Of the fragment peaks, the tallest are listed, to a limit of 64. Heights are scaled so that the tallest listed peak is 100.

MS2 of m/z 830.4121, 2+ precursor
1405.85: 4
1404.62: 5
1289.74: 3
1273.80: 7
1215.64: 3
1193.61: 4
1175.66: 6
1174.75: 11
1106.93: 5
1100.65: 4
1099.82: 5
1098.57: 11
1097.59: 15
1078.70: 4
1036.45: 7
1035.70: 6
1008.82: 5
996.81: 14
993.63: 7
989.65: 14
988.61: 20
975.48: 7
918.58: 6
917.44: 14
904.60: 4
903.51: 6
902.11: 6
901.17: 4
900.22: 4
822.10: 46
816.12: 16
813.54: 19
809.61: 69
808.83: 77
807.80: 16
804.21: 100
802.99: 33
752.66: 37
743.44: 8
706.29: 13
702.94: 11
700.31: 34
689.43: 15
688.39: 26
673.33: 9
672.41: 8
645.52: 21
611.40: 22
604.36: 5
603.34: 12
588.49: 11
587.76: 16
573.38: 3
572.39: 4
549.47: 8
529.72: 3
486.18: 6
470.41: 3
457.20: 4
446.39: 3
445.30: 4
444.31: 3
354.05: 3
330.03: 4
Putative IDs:
1. [+43.0058]-IVDDWANDGWGLKK (prob. 90%)
PTMs: carbamylation on the N-terminus
Chemical formula: C75H110N20O23
Share of listed intensity explained: 26%
Bond coverage: 8 of 13
Protein match: Calnexin (CANX, P27824)
Position in protein: 446-459
Organism: Homo sapiens
Ions assigned:
  445.30 y4
  688.39 y6
  917.44 y8
  988.61 y9
  1174.75 y10
  587.76 y10^2
  1289.74 y11
  645.52 y11^2
  1404.62 y12
  702.94 y12^2
  752.66 y13^2
  486.18 b4
  672.41 b5
  1215.64 b10
  689.43 y6+i
  918.58 y8+i
  989.65 y9+i
  1175.66 y10+i

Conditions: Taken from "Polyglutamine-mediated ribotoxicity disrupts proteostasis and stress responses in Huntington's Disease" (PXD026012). Organisms in this study: Homo sapiens and Mus musculus. Proteins were subjected to digestion with trypsin. Fragment m/z values are accurate only to about 0.5.